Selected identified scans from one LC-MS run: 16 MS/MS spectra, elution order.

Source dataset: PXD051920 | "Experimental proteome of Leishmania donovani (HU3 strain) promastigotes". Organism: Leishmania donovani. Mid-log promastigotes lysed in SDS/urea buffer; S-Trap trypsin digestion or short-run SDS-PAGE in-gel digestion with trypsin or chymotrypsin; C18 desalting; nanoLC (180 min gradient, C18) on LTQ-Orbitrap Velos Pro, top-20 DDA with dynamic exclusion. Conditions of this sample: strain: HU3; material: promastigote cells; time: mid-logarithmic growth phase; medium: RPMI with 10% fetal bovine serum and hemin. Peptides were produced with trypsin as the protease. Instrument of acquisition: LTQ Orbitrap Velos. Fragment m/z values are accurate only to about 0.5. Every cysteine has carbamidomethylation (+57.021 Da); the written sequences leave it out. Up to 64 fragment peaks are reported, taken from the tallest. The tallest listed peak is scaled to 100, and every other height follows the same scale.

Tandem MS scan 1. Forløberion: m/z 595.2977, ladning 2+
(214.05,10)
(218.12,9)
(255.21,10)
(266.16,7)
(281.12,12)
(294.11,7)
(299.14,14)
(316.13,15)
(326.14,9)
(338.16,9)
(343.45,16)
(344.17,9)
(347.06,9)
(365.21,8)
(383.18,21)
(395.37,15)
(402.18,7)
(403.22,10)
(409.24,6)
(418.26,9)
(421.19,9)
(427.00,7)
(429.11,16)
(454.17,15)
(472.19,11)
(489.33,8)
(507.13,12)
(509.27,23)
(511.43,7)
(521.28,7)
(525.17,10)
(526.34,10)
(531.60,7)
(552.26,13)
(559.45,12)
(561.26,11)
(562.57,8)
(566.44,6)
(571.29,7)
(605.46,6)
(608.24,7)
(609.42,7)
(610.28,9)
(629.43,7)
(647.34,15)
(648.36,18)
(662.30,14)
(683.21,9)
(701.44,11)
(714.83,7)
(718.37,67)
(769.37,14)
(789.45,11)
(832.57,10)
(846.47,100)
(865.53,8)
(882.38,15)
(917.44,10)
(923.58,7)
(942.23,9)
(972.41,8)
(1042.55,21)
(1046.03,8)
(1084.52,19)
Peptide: SGAGAGAAASAAEAK, probability 0.99
Assignments: y2 (218.12) | y4 (418.26) | y5 (489.33) | y7 (647.34) | y8 (718.37) | y9 (789.45) | y9^2+ (395.37) | y10 (846.47) | y11 (917.44) | b5 (344.17) | b7 (472.19) | b13 (972.41) | y7-H2O (629.43) | y14-H2O (1084.52) | b4-H2O (255.21) | b5-H2O (326.14) | b6-H2O (383.18) | b7-H2O (454.17) | b8-H2O (525.17) | a5 (316.13) | b10 or y8-NH3 (701.44)

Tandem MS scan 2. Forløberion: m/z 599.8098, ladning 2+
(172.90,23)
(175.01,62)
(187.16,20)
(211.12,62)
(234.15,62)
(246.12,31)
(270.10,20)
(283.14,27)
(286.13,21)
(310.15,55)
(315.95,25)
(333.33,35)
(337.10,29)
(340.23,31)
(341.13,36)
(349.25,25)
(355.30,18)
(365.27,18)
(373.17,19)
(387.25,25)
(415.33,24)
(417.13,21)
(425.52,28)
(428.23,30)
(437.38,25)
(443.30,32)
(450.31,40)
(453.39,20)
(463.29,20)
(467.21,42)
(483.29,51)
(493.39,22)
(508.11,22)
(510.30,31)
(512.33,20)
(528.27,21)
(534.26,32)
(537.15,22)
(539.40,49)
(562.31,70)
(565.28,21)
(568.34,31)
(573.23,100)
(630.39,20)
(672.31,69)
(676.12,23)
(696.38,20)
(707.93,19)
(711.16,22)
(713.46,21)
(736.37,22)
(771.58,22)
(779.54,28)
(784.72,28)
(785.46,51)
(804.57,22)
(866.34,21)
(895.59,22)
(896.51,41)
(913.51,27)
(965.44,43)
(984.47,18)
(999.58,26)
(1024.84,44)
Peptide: DAVQLVSHDSK, probability 0.99
Assignments: y2 (234.15) | y3 (349.25) | y5 (573.23) | y6 (672.31) | y7 (785.46) | y8 (913.51) | b2 (187.16) | b3 (286.13) | b7 (713.46) | b9 (965.44) | b9^2+ (483.29) | b7-NH3 (696.38)

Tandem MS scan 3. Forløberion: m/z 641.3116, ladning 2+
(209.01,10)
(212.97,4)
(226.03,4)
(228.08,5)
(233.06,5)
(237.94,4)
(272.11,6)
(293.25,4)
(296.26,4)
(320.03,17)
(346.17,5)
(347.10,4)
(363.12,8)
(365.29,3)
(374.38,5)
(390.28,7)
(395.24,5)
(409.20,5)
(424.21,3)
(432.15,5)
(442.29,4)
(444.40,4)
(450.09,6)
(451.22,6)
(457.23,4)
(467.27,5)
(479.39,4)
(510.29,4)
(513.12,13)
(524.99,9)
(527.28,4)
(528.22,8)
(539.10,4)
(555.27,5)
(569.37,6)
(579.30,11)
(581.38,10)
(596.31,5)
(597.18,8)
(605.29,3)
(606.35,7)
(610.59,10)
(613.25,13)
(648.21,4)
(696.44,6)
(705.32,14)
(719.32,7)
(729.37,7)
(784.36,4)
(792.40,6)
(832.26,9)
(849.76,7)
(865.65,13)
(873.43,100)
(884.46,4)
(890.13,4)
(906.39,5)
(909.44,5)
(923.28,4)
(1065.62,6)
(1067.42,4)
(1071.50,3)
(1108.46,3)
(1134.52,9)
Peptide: SSYAPASDASAVR, probability 0.90
Assignments: y4 (432.15) | y7 (705.32) | y9 (873.43) | b4 (409.20) | b3-H2O (320.03) | b9-H2O (832.26) | a10 (909.44)

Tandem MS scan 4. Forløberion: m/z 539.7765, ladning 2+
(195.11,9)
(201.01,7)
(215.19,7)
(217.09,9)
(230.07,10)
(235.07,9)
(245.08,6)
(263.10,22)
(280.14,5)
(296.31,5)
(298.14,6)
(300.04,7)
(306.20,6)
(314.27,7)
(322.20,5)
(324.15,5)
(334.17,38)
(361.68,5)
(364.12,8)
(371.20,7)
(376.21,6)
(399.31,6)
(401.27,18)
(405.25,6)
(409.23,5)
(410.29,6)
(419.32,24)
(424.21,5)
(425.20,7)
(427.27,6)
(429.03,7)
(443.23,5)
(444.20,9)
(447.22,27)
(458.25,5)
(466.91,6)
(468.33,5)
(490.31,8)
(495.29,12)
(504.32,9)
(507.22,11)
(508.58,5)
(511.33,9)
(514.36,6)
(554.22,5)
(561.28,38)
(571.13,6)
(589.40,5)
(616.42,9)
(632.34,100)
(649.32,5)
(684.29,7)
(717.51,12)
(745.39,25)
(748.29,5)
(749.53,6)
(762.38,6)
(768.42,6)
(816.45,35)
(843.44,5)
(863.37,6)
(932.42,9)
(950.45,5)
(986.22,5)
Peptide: FDAIAADEVK, probability 0.99
Assignments: y4 (490.31) | y5 (561.28) | y6 (632.34) | y7 (745.39) | y8 (816.45) | b2 (263.10) | b3 (334.17) | b4 (447.22) | b6 (589.40) | b9 (932.42) | b2-H2O (245.08) | a2 (235.07) | a3 (306.20) | a4 (419.32)

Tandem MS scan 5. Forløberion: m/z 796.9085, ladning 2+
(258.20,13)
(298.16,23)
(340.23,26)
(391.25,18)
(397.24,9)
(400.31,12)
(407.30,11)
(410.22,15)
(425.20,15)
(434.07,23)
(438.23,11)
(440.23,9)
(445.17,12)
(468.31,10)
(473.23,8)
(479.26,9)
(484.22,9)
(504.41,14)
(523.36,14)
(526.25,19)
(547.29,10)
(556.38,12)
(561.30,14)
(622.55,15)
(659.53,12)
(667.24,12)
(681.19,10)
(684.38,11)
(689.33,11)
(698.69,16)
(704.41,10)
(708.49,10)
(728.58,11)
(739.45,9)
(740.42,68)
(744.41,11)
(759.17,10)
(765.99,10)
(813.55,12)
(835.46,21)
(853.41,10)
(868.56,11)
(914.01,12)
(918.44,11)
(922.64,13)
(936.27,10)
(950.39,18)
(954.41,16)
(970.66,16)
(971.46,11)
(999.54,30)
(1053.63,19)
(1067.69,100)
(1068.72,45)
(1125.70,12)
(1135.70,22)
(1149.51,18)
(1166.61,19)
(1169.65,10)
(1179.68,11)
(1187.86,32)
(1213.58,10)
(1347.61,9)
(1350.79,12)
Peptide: VECHPGAFNIAHLK, probability 0.90
Assignments: y3 (397.24) | y4 (468.31) | y9 (970.66) | y10 (1067.69) | b4 (526.25) | b10 (1125.70) | b11-NH3 (1179.68) | y9 M+1 (971.46) | y10 M+1 (1068.72)

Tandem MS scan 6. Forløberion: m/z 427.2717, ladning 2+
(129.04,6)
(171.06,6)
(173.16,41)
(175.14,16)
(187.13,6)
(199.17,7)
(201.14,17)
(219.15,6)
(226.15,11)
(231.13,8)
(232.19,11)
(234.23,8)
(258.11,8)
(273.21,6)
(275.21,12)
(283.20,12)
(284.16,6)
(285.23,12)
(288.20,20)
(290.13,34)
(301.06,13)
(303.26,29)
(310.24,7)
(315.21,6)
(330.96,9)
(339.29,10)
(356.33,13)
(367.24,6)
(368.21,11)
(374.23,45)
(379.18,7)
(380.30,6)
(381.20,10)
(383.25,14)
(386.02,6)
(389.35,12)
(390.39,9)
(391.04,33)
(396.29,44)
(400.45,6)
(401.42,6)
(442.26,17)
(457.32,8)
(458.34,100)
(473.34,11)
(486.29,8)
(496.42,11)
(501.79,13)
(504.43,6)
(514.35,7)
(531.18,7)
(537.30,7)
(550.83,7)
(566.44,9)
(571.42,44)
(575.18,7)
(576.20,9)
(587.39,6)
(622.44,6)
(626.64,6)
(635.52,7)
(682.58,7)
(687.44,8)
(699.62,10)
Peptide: GPQLGLLR, probability 0.99
Assignments: y1 (175.14) | y2 (288.20) | y3 (401.42) | y4 (458.34) | y5 (571.42) | y6 (699.62) | b3 (283.20) | b4 (396.29) | b6 (566.44) | y3-H2O (383.25) | b4-NH3 (379.18) | a4 (368.21)

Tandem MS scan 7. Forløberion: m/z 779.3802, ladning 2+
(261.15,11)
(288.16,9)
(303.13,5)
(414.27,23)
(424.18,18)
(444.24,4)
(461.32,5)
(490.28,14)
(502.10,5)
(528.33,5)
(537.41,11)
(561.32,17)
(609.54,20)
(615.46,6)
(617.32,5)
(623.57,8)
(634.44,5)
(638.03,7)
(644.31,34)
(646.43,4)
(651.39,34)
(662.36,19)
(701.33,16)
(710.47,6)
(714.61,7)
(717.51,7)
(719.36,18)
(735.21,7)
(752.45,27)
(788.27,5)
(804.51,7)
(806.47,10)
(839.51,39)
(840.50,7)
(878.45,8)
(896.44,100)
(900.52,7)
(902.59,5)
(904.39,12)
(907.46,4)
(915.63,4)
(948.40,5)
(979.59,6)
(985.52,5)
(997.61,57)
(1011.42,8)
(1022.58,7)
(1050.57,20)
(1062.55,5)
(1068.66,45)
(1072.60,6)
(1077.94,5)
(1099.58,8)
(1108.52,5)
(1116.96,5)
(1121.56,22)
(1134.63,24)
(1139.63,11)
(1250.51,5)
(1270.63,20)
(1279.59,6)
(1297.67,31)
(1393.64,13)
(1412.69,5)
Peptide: GMVMAATGSTNLYNK, probability 0.99
Assignments: y2 (261.15) | y3 (424.18) | y4 (537.41) | y5 (651.39) | y6 (752.45) | y7 (839.51) | y8 (896.44) | y9 (997.61) | y10 (1068.66) | y11 (1139.63) | y12 (1270.63) | b3 (288.16) | b5 (490.28) | b6 (561.32) | b7 (662.36) | b8 (719.36) | b9 (806.47) | b10 (907.46) | b12 (1134.63) | b13 (1297.67) | y8-H2O (878.45) | y9-H2O (979.59) | y10-H2O (1050.57) | y11-H2O (1121.56) | b7-H2O (644.31) | b8-H2O (701.33) | b13-H2O (1279.59) | b14-H2O (1393.64) | y7 M+1 (840.50)

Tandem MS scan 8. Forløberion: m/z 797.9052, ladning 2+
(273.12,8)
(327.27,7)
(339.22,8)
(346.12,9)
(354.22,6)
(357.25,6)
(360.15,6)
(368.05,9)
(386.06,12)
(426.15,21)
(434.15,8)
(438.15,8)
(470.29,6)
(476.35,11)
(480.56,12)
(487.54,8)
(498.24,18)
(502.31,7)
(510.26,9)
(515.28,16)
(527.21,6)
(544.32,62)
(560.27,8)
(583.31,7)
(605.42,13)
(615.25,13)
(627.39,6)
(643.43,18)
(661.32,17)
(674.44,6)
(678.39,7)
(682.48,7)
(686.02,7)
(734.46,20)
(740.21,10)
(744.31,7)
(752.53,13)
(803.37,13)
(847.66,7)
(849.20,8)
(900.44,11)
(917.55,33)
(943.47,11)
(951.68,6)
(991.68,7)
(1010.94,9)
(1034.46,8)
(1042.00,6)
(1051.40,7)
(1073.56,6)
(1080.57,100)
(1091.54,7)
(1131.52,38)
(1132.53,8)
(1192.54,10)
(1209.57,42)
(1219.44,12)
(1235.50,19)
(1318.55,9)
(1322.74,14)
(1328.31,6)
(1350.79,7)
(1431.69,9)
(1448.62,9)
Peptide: TGNLEYNCVGQVLK, probability 0.99
Assignments: y5 (544.32) | y6 (643.43) | y7 (803.37) | y8 (917.55) | y9 (1080.57) | y10 (1209.57) | y10^2+ (605.42) | y11 (1322.74) | b3 (273.12) | b5 (515.28) | b6 (678.39) | b9 (1051.40) | b13 (1448.62) | y4-NH3 (470.29) | y8-NH3 (900.44) | y10-NH3 (1192.54) | b5-NH3 (498.24) | b6-NH3 (661.32) | b9-NH3 (1034.46) | b10-NH3 (1091.54) | b11-NH3 (1219.44) | b12-NH3 (1318.55) | b13-NH3 (1431.69)

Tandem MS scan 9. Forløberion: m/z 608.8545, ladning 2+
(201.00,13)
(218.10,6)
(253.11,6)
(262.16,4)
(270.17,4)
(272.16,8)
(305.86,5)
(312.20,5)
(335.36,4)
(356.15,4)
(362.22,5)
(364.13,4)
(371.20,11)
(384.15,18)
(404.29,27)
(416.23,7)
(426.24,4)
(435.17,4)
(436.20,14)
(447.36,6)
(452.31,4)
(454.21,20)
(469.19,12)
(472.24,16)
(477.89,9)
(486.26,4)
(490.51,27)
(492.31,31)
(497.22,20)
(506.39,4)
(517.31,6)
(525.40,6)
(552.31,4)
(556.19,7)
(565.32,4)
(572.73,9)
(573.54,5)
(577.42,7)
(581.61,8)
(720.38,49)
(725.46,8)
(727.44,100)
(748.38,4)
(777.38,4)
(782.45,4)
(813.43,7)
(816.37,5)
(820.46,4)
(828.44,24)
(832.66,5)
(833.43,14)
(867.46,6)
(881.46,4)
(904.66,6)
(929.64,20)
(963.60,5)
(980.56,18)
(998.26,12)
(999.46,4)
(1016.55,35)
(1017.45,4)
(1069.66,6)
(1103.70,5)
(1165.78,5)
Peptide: LSSTTPLIWAK, probability 0.99
Assignments: y2 (218.10) | y3 (404.29) | y4 (517.31) | y6 (727.44) | y7 (828.44) | y8 (929.64) | y9 (1016.55) | y10 (1103.70) | y10^2+ (552.31) | b2 (201.00) | b8 (813.43) | b3-H2O (270.17) | b4-H2O (371.20) | b5-H2O (472.24) | y9 M+1 (1017.45)

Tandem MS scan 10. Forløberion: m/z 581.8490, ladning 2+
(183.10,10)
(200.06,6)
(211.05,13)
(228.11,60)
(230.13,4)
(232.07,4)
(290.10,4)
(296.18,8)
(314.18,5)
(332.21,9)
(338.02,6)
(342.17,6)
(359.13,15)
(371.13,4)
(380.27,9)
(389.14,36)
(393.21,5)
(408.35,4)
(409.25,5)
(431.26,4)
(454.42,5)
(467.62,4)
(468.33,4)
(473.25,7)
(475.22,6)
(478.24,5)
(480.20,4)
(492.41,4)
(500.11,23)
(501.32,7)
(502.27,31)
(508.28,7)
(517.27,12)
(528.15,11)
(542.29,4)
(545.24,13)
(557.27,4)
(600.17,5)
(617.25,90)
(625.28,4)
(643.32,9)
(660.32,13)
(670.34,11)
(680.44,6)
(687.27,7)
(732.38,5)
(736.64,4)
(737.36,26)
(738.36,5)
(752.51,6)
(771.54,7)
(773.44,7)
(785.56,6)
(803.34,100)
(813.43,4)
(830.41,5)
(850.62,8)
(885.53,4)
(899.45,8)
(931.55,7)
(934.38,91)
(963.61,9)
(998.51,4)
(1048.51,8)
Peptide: QALLGSTVFVK, probability 0.90
Assignments: y3 (393.21) | y4 (492.41) | y6 (680.44) | y7 (737.36) | y8 (850.62) | y9 (963.61) | b2 (200.06) | y2-H2O (228.11) | y4-NH3 (475.22) | b2-NH3 (183.10) | b3-NH3 (296.18) | b4-H2O (408.35) | b4-NH3 (409.25) | b8-H2O (752.51) | b9-H2O (899.45) | b10-H2O (998.51) | a7 (643.32) | y7 M+1 (738.36)

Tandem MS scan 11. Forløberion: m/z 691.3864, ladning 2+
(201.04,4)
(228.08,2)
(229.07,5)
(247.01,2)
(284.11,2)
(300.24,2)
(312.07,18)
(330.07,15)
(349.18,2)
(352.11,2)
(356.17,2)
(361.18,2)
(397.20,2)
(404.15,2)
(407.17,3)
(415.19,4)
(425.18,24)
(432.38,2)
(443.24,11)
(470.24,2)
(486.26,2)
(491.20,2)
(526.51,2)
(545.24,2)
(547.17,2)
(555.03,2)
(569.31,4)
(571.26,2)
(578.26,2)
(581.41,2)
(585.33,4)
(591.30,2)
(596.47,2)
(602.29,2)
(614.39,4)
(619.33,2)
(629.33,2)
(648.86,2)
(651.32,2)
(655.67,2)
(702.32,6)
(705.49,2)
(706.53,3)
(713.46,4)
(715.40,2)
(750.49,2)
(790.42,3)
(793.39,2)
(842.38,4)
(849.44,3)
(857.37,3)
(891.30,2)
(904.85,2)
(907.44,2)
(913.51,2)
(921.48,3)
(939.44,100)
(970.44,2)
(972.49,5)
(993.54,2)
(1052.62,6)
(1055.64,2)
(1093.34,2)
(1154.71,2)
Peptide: DITLPEGAPVIEK, probability 0.99
Assignments: y5 (585.33) | y7 (713.46) | y8 (842.38) | y9 (939.44) | y10 (1052.62) | b2 (229.07) | b3 (330.07) | b4 (443.24) | b10 (993.54) | y9-H2O (921.48) | b3-H2O (312.07) | b4-H2O (425.18) | b6-H2O (651.32) | a2 (201.04) | a4 (415.19)

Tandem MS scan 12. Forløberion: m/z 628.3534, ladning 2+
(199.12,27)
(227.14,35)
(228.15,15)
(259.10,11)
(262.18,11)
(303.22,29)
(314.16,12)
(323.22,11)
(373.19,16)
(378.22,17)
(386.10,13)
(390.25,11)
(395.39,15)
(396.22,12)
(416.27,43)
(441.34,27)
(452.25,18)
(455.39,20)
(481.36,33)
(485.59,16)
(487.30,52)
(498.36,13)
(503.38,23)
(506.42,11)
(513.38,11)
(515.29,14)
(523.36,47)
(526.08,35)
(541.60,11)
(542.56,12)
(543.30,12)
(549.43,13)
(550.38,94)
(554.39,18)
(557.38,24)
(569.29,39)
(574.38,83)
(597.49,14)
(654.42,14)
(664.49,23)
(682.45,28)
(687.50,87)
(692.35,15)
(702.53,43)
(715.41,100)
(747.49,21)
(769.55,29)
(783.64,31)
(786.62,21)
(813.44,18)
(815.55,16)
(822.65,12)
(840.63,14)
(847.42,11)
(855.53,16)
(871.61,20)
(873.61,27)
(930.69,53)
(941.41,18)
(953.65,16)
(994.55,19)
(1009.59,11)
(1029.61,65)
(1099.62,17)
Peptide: GVPESVLSALQR, probability 0.90
Assignments: y2 (303.22) | y3 (416.27) | y4 (487.30) | y5 (574.38) | y6 (687.50) | y7 (786.62) | y8 (873.61) | y10 (1099.62) | y10^2+ (550.38) | b6 (569.29) | b7 (682.45) | b8 (769.55) | b9 (840.63) | b10 (953.65) | y5-NH3 (557.38) | y8-H2O (855.53) | b5-H2O (452.25) | b7-H2O (664.49) | a7 (654.42)

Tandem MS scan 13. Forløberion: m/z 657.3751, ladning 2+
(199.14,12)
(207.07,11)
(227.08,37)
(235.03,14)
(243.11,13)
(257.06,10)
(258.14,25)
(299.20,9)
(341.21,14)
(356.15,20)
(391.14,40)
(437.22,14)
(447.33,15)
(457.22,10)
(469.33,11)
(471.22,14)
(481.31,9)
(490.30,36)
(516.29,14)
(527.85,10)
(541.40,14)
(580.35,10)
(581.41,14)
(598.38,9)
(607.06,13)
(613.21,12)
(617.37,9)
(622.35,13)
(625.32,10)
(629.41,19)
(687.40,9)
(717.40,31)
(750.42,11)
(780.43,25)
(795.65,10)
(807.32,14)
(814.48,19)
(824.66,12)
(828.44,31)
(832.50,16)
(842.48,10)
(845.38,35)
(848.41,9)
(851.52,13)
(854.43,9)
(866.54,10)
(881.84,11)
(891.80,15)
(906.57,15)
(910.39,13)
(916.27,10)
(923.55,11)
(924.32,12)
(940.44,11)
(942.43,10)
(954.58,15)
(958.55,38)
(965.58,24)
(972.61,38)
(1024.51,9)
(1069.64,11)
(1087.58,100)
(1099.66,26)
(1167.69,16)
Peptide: ILELQNLVDEK, probability 0.99
Assignments: y3 (391.14) | y4 (490.30) | y6 (717.40) | y7 (845.38) | y8 (958.55) | y9 (1087.58) | b2 (227.08) | b3 (356.15) | b4 (469.33) | b8 (923.55) | b10 (1167.69) | y2-H2O (258.14) | y7-NH3 (828.44) | b5-NH3 (580.35) | b8-NH3 (906.57) | a2 (199.14)

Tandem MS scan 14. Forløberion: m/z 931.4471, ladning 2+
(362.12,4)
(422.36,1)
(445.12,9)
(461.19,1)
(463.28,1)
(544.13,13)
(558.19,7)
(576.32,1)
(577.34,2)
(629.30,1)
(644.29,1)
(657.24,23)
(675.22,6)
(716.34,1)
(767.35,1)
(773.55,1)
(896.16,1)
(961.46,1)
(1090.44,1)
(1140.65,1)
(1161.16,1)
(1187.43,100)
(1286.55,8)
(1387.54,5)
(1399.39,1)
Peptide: DFVITVPCYYTAEQR, probability 0.90
Assignments: y6 (767.35) | y9 (1187.43) | y10 (1286.55) | y11 (1387.54) | b3 (362.12) | b6 (675.22) | b5-H2O (558.19) | b6-H2O (657.24)

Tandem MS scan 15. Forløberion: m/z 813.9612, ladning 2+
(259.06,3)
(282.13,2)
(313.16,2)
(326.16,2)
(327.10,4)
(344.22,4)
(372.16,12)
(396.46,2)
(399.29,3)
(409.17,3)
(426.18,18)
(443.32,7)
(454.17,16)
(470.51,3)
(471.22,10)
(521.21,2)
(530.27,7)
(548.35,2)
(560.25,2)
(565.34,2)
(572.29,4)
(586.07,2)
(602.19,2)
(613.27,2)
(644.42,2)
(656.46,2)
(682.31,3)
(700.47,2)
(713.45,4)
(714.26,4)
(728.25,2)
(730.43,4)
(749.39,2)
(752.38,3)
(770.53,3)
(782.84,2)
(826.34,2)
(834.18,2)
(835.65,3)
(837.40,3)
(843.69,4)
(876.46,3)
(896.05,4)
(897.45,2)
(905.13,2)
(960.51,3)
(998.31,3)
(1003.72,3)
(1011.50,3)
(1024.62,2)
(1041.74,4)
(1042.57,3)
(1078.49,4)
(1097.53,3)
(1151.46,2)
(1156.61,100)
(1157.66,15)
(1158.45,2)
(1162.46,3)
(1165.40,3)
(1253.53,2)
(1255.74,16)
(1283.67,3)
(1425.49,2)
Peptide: SGNIVPSEITVELLR, probability 0.99
Assignments: y4 (530.27) | y6 (730.43) | y10 (1156.61) | y11 (1255.74) | y14^2+ (770.53) | b3 (259.06) | b4 (372.16) | b5 (471.22) | b9 (897.45) | b11 (1097.53) | y6-NH3 (713.45) | b5-NH3 (454.17) | a4 (344.22) | a5 (443.32) | y10 M+1 (1157.66)

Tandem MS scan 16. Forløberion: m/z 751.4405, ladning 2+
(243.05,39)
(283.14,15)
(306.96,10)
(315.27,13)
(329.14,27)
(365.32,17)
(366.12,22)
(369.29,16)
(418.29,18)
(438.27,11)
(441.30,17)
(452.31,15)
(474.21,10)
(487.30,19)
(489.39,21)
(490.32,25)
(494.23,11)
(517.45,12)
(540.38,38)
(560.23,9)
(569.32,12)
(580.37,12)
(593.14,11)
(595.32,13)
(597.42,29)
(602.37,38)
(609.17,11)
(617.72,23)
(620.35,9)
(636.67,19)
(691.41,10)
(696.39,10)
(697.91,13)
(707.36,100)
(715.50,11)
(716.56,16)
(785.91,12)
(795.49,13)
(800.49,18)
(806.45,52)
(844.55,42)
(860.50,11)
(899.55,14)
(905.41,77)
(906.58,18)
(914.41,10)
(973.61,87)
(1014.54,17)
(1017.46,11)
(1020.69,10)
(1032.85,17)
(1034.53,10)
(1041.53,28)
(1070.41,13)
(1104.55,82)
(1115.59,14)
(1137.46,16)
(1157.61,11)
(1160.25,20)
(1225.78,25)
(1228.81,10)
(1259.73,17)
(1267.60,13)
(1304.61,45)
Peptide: IELLQVVNDIFAK, probability 0.99
Assignments: y3 (365.32) | y5 (593.14) | y6 (707.36) | y7 (806.45) | y8 (905.41) | y9^2+ (517.45) | y11 (1259.73) | b2 (243.05) | b5 (597.42) | b6 (696.39) | b7 (795.49) | b10 (1137.46) | b5-NH3 (580.37) | b11-NH3 (1267.60) | a4 (441.30) | a5 (569.32) | y8 M+1 (906.58)